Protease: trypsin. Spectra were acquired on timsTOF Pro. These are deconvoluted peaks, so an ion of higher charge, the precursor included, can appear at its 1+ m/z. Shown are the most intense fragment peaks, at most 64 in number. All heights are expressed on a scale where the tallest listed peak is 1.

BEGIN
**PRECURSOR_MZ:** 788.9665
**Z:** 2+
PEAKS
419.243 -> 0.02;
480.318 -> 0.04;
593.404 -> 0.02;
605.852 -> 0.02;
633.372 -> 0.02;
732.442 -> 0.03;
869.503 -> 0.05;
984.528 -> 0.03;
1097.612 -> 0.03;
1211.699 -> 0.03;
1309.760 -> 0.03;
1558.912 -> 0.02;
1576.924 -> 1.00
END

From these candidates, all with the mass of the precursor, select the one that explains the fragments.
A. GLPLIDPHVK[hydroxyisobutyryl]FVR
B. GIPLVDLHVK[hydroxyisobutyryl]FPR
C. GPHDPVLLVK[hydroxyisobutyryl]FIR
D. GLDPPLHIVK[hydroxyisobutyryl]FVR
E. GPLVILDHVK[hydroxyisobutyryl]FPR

Answer: E (GPLVILDHVK[hydroxyisobutyryl]FPR). Ion matches (b and y): 1 for A, 7 for B, 0 for C, 0 for D and 10 for E.

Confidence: high, 90%
Matched peaks:
419.243 y3
480.318 b5
593.404 b6
605.852 y9²⁺
633.372 y4
732.442 y5
869.503 y6
984.528 y7
1097.612 y8
1309.760 y10
1576.924 p